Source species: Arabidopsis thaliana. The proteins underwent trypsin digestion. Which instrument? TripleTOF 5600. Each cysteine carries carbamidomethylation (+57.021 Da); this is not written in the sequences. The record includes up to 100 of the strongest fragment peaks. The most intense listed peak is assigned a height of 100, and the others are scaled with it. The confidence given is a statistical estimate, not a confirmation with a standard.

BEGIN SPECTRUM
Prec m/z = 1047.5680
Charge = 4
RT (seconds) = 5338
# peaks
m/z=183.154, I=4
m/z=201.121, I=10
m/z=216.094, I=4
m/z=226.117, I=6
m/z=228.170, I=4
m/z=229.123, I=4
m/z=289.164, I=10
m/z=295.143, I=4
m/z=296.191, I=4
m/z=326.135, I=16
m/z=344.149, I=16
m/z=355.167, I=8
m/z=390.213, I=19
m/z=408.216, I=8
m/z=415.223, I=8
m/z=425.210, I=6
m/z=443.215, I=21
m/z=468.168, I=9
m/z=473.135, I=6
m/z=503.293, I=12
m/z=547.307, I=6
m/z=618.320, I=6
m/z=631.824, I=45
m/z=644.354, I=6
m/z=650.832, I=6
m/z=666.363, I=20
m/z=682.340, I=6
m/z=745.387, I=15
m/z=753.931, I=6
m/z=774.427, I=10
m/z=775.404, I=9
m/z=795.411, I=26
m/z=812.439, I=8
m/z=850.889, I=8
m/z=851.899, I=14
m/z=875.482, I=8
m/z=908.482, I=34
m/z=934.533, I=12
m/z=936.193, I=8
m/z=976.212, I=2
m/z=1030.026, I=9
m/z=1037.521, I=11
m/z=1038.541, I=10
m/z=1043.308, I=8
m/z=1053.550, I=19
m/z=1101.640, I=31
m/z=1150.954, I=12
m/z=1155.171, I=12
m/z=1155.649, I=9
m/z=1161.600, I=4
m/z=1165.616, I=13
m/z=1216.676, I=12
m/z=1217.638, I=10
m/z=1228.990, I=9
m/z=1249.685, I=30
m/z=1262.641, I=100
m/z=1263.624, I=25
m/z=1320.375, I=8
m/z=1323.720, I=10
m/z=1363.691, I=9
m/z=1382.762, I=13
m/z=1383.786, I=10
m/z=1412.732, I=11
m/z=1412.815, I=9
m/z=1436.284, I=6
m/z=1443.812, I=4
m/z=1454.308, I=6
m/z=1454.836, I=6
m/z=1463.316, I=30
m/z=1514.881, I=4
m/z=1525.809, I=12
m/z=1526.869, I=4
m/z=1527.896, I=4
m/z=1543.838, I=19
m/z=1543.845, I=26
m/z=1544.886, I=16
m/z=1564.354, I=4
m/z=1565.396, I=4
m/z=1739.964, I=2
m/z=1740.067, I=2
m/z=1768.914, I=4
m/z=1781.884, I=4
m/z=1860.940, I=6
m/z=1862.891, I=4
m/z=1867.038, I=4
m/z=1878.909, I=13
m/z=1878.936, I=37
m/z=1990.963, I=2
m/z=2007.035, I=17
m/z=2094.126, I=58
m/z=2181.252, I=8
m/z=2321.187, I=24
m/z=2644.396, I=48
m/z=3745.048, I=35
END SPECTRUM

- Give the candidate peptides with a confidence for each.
  1. EVDVPVVGGHAGVTILPLLSQVKPPSSFTPQEIEYLTNR [99%]

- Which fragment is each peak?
  289.164 y2 +NR
390.213 y3 +T
503.293 y4 +L
666.363 y5 +Y
908.482 y7 +IE
1037.521 y8 +E
1262.641 y10 +PQ
631.824 y10++
1363.691 y11 +T
682.340 y11++
1781.884 y15
1878.936 y16 +P
2007.035 y17 +K
1053.550 y18++ +V
745.387 y19+++ +Q
2321.187 y20 +S
1217.638 y21++ +L
2644.396 y23 +PL
1564.354 y28++
1216.676 y34+++
3745.048 y35 +P
1320.375 y37+++ +DV
344.149 b3 +EVD
443.215 b4 +V
795.411 b8
1543.845 b16
1867.038 b19 +PLL
2181.252 b22 +SQV
1155.171 b23++ +K
1463.316 b29++
1228.990 b35+++
1860.940 y16-H2O
1526.869 y27-H2O++
326.135 b3-H2O
425.210 b4-H2O
1412.732 b15-H2O
1525.809 b16-H2O
1454.308 b29-H2O++
201.121 a2
415.223 a4
1043.308 parent-NH3++++
2094.126 parent++
228.170 int. VK

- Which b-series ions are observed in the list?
  b3, b4, b8, b16, b19, b22, b23, b29 and b35.

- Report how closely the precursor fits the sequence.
  The theoretical m/z is 1047.5651, which gives an error of +2.7 ppm.

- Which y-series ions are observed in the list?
  y2, y3, y4, y5, y7, y8, y10, y11, y15, y16, y17, y18, y19, y20, y21, y23, y28, y34, y35 and y37.